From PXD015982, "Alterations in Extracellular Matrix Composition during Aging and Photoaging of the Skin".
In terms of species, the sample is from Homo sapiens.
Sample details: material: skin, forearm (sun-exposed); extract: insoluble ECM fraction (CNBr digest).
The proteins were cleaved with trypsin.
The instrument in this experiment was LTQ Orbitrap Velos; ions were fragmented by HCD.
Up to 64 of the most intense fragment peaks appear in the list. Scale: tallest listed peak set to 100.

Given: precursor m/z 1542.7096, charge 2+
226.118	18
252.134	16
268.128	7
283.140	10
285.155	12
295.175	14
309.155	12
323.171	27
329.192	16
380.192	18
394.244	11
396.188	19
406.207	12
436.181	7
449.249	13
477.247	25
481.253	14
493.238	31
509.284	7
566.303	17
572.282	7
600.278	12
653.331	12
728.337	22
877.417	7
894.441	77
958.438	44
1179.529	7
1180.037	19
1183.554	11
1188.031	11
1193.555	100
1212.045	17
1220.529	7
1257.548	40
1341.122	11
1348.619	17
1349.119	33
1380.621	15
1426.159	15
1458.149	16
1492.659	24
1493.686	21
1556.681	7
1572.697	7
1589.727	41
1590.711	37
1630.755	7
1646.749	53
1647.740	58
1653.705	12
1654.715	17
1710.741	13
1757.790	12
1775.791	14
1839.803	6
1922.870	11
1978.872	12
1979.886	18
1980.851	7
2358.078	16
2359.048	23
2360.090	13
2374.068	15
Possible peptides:
  GLPGPP[Oxidation]GAPGPQGFQGPP[Oxidation]GEP[Oxidation]GEP[Oxidation]GASGPM[Oxidation]GPR | less likely, 15%
  GLPGPPGAP[Oxidation]GPQGFQGPP[Oxidation]GEP[Oxidation]GEP[Oxidation]GASGPM[Oxidation]GPR | less likely, 15%
  GLP[Oxidation]GPPGAPGPQGFQGPP[Oxidation]GEP[Oxidation]GEP[Oxidation]GASGPM[Oxidation]GPR | less likely, 10%
The doubt is over which residue is modified.
Fragment ions, taking the likeliest candidate:
226.118	18 <n/a>
252.134	16 <n/a>
268.128	7 <n/a>
283.140	10 <n/a>
285.155	12 <n/a>
295.175	14 <n/a>
309.155	12 <n/a>
323.171	27 <n/a>
329.192	16 <y3>
380.192	18 <n/a>
394.244	11 <n/a>
396.188	19 <n/a>
406.207	12 <n/a>
436.181	7 <n/a>
449.249	13 <n/a>
477.247	25 <n/a>
481.253	14 <n/a>
493.238	31 <n/a>
509.284	7 <y5-CH4SO>
566.303	17 <y6-CH4SO>
572.282	7 <n/a>
600.278	12 <n/a>
653.331	12 <y7-CH4SO>
728.337	22 <n/a>
877.417	7 <n/a>
894.441	77 <y10-CH4SO>
958.438	44 <y10>
1179.529	7 <n/a>
1180.037	19 <n/a>
1183.554	11 <n/a>
1188.031	11 <n/a>
1193.555	100 <y13-CH4SO>
1212.045	17 <n/a>
1220.529	7 <n/a>
1257.548	40 <y13>
1341.122	11 <n/a>
1348.619	17 <y29-CH4SO++>
1349.119	33 <y29-CH4SO++ isotope>
1380.621	15 <y29++>
1426.159	15 <n/a>
1458.149	16 <n/a>
1492.659	24 <y16-CH4SO>
1493.686	21 <n/a>
1556.681	7 <y16>
1572.697	7 <n/a>
1589.727	41 <n/a>
1590.711	37 <n/a>
1630.755	7 <n/a>
1646.749	53 <n/a>
1647.740	58 <n/a>
1653.705	12 <y17>
1654.715	17 <y17 isotope>
1710.741	13 <y18>
1757.790	12 <n/a>
1775.791	14 <n/a>
1839.803	6 <n/a>
1922.870	11 <b21-H2O>
1978.872	12 <y21-CH4SO>
1979.886	18 <b22-H2O>
1980.851	7 <n/a>
2358.078	16 <y25-CH4SO>
2359.048	23 <n/a>
2360.090	13 <n/a>
2374.068	15 <n/a>